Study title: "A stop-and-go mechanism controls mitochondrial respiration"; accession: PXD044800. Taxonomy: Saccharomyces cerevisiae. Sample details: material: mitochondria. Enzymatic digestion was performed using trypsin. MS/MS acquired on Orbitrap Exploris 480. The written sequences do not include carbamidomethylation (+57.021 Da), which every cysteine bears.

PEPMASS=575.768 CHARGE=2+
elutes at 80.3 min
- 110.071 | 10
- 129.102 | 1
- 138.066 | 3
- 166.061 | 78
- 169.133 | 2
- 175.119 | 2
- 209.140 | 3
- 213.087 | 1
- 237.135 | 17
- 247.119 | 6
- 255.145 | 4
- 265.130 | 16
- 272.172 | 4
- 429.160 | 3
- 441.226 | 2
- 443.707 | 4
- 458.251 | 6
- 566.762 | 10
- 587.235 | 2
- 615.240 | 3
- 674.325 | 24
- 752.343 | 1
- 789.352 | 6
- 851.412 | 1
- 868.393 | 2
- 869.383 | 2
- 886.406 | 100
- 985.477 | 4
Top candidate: [Formyl]-HVPDSEWPR
Conf.: fairly confident
Could also be: none found
Mods: formylation on the N-terminus | Chemical formula: C51H71N15O16 | Monoisotopic mass: 1149.5203 Da | Protein: Cytochrome c oxidase subunit 13, mitochondrial (COX13, P32799) | Order taken from the database: S5-E6
Assigned peaks: 110.071 H immonium | 138.066 a1 | 166.061 b1 | 175.119 y1 | 213.087 internal PD | 237.135 a2 | 247.119 b2-H2O | 255.145 y2-NH3 | 265.130 b2 | 272.172 y2 | 429.160 internal PDSE | 441.226 y3-NH3 | 443.707 y7 2+ | 458.251 y3 | 566.762 precursor-H2O 2+ | 615.240 internal PDSEW | 674.325 y5 | 789.352 y6 | 868.393 y7-H2O | 869.383 y7-NH3 | 886.406 y7 | 985.477 y8